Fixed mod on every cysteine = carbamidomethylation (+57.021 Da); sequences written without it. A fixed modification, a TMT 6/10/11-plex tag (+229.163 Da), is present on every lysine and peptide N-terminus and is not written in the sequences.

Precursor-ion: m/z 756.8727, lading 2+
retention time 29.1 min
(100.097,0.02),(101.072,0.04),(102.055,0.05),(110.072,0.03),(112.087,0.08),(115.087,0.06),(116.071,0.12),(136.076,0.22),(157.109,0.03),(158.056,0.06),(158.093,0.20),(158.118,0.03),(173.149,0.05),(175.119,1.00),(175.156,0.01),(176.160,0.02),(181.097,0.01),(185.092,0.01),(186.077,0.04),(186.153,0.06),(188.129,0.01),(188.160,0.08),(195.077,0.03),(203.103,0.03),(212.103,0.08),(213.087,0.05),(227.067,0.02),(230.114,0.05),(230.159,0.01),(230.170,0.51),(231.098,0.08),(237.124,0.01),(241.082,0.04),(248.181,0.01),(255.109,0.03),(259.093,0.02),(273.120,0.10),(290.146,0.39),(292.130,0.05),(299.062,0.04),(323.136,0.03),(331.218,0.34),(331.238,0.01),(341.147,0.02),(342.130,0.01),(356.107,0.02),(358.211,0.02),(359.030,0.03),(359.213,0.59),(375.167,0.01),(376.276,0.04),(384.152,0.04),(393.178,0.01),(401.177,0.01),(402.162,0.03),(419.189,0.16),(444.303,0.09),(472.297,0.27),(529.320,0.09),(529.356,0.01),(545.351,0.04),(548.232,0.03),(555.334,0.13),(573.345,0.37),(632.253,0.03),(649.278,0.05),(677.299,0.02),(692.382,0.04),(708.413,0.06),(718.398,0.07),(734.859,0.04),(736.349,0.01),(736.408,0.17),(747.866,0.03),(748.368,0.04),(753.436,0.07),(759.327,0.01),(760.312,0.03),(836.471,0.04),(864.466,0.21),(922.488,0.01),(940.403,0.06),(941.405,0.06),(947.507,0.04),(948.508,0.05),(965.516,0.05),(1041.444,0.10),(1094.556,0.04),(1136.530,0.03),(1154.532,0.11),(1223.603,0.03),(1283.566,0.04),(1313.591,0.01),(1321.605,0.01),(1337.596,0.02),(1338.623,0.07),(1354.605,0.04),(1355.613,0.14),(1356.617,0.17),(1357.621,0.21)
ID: ELTYQTEEDR, very strong, 99%
Chemical formula: C61[13C]4H102N15[15N]O25; Precursor error: +0.1 ppm; Intensity explained: 77%; Observed mass: 1511.731 Da; Order taken from the database: none
Peaks accounted for:
imm. Q: 101.072
imm. E: 102.055
imm. R-NH3: 112.087
imm. Y: 136.076
y1-H2O: 157.109
y1-NH3: 158.093
y1: 175.119
int. TE-CO: 203.103
int. QT-H2O: 212.103
int. TE-H2O: 213.087
int. QT: 230.114
tag ion: 230.170
int. TE: 231.098
int. EE-H2O: 241.082
int. EE: 259.093
y2-NH3: 273.120
y2: 290.146
int. YQ: 292.130
a1: 331.218
b1: 359.213
int. TYQ-H2O: 375.167
int. TYQ: 393.178
y3-H2O: 401.177
y3-NH3: 402.162
y3: 419.189
a2: 444.303
b2: 472.297
a3: 545.351
y4: 548.232
b3-H2O: 555.334
b3: 573.345
y5-NH3: 632.253
y5: 649.278
a4: 708.413
b4-H2O: 718.398
b4: 736.408
precursor-H2O++: 747.866
precursor-H2O++ M+1: 748.368
y6-H2O: 759.327
y6-NH3: 760.312
a5: 836.471
b5: 864.466
y7: 940.403
y7 M+1: 941.405
b6-H2O: 947.507
b6-H2O M+1: 948.508
b6: 965.516
y8: 1041.444
b7: 1094.556
y9-H2O: 1136.530
y9: 1154.532
b8: 1223.603
b9-NH3: 1321.605
b9: 1338.623

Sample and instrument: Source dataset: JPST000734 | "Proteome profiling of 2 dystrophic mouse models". This sample is of Mus musculus origin. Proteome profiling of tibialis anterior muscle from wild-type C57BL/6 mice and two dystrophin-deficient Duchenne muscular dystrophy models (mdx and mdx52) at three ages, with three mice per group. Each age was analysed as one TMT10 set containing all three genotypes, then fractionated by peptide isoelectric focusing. Muscle cryosections lysed in SDS, filter-aided digestion with trypsin, TMT10plex labelling, IPG-IEF pH 3.7-4.9 peptide fractionation; nanoLC C18 with DMSO/formic acid gradient, Q Exactive data-dependent top-5 HCD. Experimental condition: strain: C57BL/6 background; material: tibialis anterior muscle; health: mixed: healthy and Duchenne muscular dystrophy models; multiplexed genotypes: wild type, mdx, mdx52 (3 mice each); fraction: IEF fraction 14. Proteolysis was carried out with trypsin. The measurements used Q Exactive as the mass spectrometer and HCD for fragmentation.